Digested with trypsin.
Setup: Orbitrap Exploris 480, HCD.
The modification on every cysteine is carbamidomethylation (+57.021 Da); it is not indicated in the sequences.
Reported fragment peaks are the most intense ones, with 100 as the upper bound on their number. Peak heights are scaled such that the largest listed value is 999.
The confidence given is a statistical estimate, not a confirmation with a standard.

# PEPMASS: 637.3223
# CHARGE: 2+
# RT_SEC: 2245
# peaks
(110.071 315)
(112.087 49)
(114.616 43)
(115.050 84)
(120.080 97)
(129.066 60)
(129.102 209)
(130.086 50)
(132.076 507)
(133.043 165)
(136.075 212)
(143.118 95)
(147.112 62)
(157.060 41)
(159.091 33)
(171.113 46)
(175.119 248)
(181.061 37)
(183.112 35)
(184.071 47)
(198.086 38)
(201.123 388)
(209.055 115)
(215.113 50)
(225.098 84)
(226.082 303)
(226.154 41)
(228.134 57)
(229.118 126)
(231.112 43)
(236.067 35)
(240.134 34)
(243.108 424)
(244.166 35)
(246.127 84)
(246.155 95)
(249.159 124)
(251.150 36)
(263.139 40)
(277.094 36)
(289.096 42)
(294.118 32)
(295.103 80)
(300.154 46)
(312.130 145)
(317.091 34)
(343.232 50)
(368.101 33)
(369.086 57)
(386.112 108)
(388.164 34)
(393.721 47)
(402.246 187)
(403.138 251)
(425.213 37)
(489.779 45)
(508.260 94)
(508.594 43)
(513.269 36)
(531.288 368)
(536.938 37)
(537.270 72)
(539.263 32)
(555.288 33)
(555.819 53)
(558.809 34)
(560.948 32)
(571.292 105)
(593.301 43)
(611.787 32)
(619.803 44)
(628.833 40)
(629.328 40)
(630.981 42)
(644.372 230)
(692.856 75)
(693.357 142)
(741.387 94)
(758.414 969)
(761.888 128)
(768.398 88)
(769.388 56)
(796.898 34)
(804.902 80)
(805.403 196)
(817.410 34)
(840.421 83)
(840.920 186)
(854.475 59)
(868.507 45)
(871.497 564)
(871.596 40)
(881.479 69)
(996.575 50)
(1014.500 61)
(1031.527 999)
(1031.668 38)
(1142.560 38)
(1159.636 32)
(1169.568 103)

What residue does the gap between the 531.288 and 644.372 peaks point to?
A gap of 113.084 fits leucine or isoleucine (L/I), residue mass 113.084.

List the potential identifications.
NQCINLEK(+27.99)AR - highly likely, 90%

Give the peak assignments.
175.119 (y1 +R), 246.155 (y2 +A), 402.246 (y3 +K(+27.99)), 531.288 (y4 +E), 644.372 (y5 +L), 758.414 (y6 +N), 871.497 (y7 +I), 1031.527 (y8 +C), 243.108 (b2 +NQ), 403.138 (b3 +C), 741.387 (y6-NH3), 854.475 (y7-NH3), 1014.500 (y8-NH3), 1142.560 (y9-NH3), 571.292 (y9-H2O 2+), 225.098 (b2-H2O), 226.082 (b2-NH3), 386.112 (b3-NH3), 215.113 (a2), 228.134 (IN internal), 289.096 (QC internal), 388.164 (CIN internal), 513.269 (NLEK(+27.99) internal), 112.087 (immonium R-NH3), 133.043 (immonium C(cam))

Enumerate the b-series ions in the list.
b2 and b3.

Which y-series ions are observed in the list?
y1, y2, y3, y4, y5, y6, y7 and y8.